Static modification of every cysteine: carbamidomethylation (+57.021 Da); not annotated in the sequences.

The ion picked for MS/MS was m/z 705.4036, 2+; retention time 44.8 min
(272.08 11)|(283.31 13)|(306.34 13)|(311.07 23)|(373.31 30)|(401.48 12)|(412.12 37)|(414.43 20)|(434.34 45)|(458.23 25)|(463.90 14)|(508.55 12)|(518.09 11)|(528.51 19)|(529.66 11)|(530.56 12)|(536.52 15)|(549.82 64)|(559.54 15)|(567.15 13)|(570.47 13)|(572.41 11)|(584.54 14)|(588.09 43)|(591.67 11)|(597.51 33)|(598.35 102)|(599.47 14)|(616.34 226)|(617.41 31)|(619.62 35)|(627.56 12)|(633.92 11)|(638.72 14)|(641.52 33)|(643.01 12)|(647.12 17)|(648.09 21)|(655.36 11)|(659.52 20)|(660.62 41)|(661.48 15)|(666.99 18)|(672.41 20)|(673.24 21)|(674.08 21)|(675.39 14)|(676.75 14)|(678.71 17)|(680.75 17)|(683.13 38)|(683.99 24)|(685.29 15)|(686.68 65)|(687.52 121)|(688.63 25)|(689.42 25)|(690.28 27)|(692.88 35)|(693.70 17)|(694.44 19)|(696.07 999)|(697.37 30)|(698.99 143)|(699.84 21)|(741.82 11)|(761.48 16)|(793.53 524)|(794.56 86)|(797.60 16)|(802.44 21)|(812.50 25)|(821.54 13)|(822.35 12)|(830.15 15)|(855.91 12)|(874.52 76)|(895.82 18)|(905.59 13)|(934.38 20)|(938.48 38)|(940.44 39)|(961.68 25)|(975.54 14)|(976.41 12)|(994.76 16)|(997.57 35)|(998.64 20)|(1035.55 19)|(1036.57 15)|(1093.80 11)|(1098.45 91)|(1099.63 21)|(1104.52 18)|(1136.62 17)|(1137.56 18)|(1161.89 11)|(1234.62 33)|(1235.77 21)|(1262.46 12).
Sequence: FTSTVLTTTGILR (confident, 99%)
Modifications: none; Error: +0.0 ppm; Backbone bonds with an ion: 2 of 12; Neutral mass: 1408.793 Da
Peak assignments:
696.07 → p-H2O 2+
874.52 → y8
458.23 → y4
934.38 → b9-H2O

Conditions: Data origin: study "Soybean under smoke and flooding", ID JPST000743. Sample details: organism: Glycine max. The protease used was trypsin. The peptides were measured on LTQ Orbitrap. Fragment tolerance: 0.5 m/z.